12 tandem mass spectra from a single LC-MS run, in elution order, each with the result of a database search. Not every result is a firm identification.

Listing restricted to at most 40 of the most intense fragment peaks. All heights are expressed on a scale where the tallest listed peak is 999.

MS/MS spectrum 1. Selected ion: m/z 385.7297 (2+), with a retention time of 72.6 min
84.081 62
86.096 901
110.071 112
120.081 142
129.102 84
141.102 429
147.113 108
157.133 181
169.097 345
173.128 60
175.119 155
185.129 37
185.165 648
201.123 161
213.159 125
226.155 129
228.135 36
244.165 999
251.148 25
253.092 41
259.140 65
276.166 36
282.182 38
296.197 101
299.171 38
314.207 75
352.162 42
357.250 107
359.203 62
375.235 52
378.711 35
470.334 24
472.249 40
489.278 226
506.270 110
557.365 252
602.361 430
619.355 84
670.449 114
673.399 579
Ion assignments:
Imm-L/I: 86.096
y6: 673.399
y5: 602.361
a2: 141.102
b2: 169.097
y4: 489.278
internal-AL-28: 157.133
internal-VT: 201.123
y1: 175.119
y2-17: 259.140
internal-VT-28: 173.128
y3: 375.235
y4-17: 472.249
internal-ALN: 299.171
b3: 282.182
internal-AL: 185.129
y2: 276.166
internal-LN: 228.135
Candidate peptides:
#1 PALNVTR (very high)
Matched intensity: 52%
Source protein: Acetylornithine aminotransferase (argD, Q1LJE1)
Organism: Cupriavidus metallidurans
Peptide ends: one end was not made by the enzyme

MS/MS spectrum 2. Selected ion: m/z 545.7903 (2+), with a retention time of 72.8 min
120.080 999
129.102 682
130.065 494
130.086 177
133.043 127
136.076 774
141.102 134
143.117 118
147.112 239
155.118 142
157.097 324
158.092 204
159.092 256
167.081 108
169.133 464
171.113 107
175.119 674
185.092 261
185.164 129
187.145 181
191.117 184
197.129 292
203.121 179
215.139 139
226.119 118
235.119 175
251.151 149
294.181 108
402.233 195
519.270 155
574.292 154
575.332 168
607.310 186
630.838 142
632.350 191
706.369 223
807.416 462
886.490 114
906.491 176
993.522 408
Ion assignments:
y1: 175.119
y7: 807.416
y9: 993.522
a2: 157.097
b2: 185.092
y6: 706.369
y1-17: 158.092
y8: 906.491
y5: 575.332
b2-18: 167.081
Candidate peptides:
#1 PSVTMAVVMR (very high)
Matched intensity: 29%
Source protein: DUF3305 domain-containing protein (Rmet_2766, Q1LJN7)
Organism: Cupriavidus metallidurans

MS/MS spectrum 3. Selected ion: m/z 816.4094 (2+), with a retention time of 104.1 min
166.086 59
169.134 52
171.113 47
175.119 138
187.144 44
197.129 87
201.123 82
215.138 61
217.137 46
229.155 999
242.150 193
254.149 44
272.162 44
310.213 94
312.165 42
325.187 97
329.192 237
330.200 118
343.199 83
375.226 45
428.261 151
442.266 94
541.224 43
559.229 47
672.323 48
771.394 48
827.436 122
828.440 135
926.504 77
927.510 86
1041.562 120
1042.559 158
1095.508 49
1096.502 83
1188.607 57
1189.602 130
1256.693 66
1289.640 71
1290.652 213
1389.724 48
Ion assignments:
y2: 229.155
y3: 330.200
y12: 1188.607
b8: 771.394
b7: 672.323
b6: 559.229
b6-18: 541.224
Candidate peptides:
#1 ADGSLDLVSTSNAATPL (high)
Matched intensity: 31%
Source protein: Superoxide dismutase (sodB, Q1LR01)
Organism: Cupriavidus metallidurans
Peptide ends: one end was not made by the enzyme

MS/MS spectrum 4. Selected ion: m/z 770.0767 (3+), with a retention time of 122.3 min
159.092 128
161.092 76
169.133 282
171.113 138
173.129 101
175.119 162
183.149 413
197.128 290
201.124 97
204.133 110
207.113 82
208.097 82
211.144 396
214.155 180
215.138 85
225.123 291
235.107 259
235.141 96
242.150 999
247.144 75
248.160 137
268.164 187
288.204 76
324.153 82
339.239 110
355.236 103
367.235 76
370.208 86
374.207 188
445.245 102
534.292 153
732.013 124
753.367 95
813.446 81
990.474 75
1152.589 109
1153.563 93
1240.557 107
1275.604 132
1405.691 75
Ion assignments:
b2: 242.150
b2-17: 225.123
internal-PIY: 374.207
a2: 214.155
y5: 534.292
internal-KPI: 339.239
b3: 355.236
y8-17^2+: 445.245
internal-QLQ: 370.208
y3: 324.153
y2: 161.092
Candidate peptides:
#1 LQLQQFVYHSGTLMKPIYAA (high)
Matched intensity: 36%
Source protein: Fused malic enzyme oxidoreductase phosphotransacetylase (maeB1, Q1LIV8)
Organism: Cupriavidus metallidurans
Peptide ends: one end was not made by the enzyme

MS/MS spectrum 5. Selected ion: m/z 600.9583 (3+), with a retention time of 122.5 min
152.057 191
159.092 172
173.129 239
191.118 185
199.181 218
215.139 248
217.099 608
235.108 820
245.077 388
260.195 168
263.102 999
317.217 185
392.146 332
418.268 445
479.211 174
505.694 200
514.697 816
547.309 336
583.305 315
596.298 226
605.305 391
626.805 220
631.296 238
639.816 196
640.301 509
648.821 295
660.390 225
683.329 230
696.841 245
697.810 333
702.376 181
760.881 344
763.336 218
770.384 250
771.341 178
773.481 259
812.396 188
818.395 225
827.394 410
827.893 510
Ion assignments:
b2: 263.102
a2: 235.108
y15^2+ M+1: 827.893
y12-17^2+: 640.301
y4: 418.268
y15^2+: 827.394
y11^2+: 605.305
internal-DE: 245.077
y14-18^2+: 760.881
y5: 547.309
b3: 392.146
y12^2+: 648.821
y7: 773.481
y13-17^2+: 696.841
y11-18^2+: 596.298
y15-18^2+: 818.395
y6: 660.390
y12-18^2+: 639.816
y3: 317.217
y2: 260.195
Candidate peptides:
#1 FDELSPSVDLLETGIK plus a calcium ion in place of two protons (+37.947 Da), site not determined (high)
Source protein: ATP synthase subunit beta (atpD, Q1LHL0)
Organism: Cupriavidus metallidurans

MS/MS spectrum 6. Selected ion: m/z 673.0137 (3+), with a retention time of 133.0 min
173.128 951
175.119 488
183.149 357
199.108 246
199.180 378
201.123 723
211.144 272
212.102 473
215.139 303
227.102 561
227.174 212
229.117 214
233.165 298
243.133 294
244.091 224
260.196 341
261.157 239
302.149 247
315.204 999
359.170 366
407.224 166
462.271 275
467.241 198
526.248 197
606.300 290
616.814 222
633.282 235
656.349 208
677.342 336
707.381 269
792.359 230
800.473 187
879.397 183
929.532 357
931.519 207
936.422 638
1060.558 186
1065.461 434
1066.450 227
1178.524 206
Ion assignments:
a2: 173.128
b2: 201.123
y9: 936.422
y1: 175.119
y10: 1065.461
y6: 677.342
y5: 606.300
y7: 792.359
y8: 879.397
Candidate peptides:
#1 SLLDLSPIIEGSDATQAMR (very high)
Matched intensity: 32%
Source protein: Luciferase-like monooxygenase (Rmet_5936, Q1LAN1)
Organism: Cupriavidus metallidurans
Peptide ends: one end was not made by the enzyme

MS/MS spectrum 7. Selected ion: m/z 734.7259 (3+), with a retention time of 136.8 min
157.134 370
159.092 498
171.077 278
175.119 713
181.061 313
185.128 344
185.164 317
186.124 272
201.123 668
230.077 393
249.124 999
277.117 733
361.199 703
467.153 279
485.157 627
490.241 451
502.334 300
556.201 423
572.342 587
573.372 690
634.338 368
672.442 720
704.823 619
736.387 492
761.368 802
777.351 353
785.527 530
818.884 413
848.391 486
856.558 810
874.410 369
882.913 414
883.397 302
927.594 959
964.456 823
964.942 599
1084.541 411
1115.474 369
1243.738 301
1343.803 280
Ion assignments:
y9: 927.594
y8: 856.558
y6: 672.442
y5: 573.372
b6-18: 485.157
y7: 785.527
b7-18: 556.201
internal-GDG: 230.077
y4: 502.334
y13: 1343.803
Candidate peptides:
#1 ESGDGGALATTSDLAALVAK(+57.02)AVK (very low)
#2 ESGDGGALATTSDLAALVAKAVK(+57.02) (very low)
Localization is not certain.

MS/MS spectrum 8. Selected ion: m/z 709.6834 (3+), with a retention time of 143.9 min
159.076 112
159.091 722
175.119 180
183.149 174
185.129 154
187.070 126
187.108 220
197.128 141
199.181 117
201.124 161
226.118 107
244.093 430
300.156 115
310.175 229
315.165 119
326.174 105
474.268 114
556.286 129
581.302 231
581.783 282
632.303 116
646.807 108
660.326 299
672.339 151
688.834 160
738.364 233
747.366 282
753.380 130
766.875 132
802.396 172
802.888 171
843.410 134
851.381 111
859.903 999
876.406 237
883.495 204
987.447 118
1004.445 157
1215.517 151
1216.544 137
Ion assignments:
b3: 244.093
y2: 310.175
y10: 1215.517
y14^2+: 843.410
Candidate peptides:
#1 GADVVMILLPDEQIADVYK, carrying a calcium ion in place of two protons (+37.947 Da) at an undetermined site (very low)

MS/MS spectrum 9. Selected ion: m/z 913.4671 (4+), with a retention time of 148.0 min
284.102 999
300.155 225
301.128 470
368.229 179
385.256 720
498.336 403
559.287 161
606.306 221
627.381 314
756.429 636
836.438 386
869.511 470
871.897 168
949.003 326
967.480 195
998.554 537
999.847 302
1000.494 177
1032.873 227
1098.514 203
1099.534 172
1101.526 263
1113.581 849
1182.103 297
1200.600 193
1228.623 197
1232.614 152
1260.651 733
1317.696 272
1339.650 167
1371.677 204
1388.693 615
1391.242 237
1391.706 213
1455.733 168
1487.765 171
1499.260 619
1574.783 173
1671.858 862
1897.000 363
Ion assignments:
b33-18^2+: 1671.858
y6: 606.306
y10: 1098.514
b13: 1228.623
y9: 967.480
y13: 1339.650
Candidate peptides:
#1 VGAN(+0.98)GKVDTVTGQQPVIGFVQTNAGLMFDVSLDGSK (low)

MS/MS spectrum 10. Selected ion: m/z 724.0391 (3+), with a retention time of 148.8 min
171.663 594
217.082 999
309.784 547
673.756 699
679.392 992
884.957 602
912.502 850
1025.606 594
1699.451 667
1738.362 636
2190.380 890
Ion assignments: none made
Candidate peptides: unidentified

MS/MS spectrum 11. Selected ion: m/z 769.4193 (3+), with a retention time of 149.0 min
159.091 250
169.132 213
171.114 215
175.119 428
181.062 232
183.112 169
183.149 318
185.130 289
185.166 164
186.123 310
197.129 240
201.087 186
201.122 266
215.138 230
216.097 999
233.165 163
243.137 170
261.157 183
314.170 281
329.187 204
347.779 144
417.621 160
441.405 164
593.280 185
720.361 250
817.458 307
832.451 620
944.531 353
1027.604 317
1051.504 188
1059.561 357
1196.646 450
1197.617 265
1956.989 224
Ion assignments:
b2: 216.097
y15^2+: 832.451
y10: 1196.646
y1: 175.119
y9: 1059.561
y8: 944.531
internal-LEA: 314.170
b3: 329.187
Candidate peptides:
#1 SQLEALPGLTVHDLMLMPIAR picked at isotope +1 (high)
Matched intensity: 39%
Source protein: UvrABC system protein A (uvrA2, Q1LEL2)
Organism: Cupriavidus metallidurans

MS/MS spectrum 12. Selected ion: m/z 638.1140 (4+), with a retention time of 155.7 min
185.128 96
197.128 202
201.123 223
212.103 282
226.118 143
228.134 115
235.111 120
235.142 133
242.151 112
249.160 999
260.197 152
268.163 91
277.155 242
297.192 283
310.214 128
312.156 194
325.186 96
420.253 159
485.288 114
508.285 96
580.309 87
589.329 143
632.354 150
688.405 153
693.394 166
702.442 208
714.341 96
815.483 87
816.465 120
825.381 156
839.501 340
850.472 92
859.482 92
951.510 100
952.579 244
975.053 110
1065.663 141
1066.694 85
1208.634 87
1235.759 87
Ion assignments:
a2: 249.160
y7: 839.501
internal-GPG: 212.103
y8: 952.579
b2: 277.155
internal-SL: 201.123
y6: 702.442
y7^2+: 420.253
y2: 260.197
y9: 1065.663
internal-GGI: 228.134
y4-17: 485.288
internal-GIA: 242.151
y18^2+: 975.053
internal-IA: 185.128
internal-GPGI: 325.186
internal-PGI: 268.163
y11: 1235.759
Candidate peptides:
#1 LYGPGIADDK(+57.02)GGIAVILHSLEILK (very low)

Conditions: Source organism: Cupriavidus metallidurans CH34. Sample conditions: medium: Tris-buffered mineral salt medium with sodium gluconate. Peptides were generated by digestion with trypsin. MS instrument: Orbitrap Exploris 480 | fragmentation: HCD.